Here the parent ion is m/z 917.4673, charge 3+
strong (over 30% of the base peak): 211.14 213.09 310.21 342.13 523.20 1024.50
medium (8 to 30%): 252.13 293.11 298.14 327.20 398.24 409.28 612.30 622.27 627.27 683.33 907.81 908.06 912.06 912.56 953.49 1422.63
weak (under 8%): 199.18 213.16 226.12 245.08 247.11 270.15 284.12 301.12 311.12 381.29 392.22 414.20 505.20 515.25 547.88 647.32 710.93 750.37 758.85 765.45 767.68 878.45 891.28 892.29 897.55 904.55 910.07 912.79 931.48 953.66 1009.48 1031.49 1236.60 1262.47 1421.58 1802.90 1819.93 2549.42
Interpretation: LVNAPSDQQAPATIGGDALPLVVPDEY
Match confidence: 0.90
Competing matches: nothing close
Modified residues: none; Monoisotopic mass: 2749.3810 Da; Matched intensity: 51%; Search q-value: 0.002; Source protein: Uncharacterized protein (GL50803_0010167, A8B3P4); Protein positions: 598-624; Order not shown by the fragments: L1-V2, P5-A10, P11-L19, P20-V22, P24-D25, E26-Y27
Matched peaks: b2 = 213.16; internal PAT-H2O = 252.13; internal PAT = 270.15; y2-H2O = 293.11; internal GGDA = 301.12; internal PLV = 310.21; y2 = 311.12; b3 = 327.20; internal PDE = 342.13; b4 = 398.24; internal PLVV = 409.28; y4-H2O = 505.20; y4 = 523.20; y5 = 622.27; internal PSDQQA = 627.27; y8 = 931.48; b10 = 1024.50; b19-NH3 = 1802.90; b19 = 1819.93

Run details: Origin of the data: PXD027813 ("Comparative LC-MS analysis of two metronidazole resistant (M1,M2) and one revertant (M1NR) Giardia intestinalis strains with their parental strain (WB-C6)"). Source species: Giardia lamblia ATCC 50803. Conditions of this sample: material: trophozoite cells; medium: TYI-S-33; strain: WB-C6; genotype: parental, metronidazole sensitive. Protease: trypsin. These are HCD spectra acquired on Q Exactive Plus.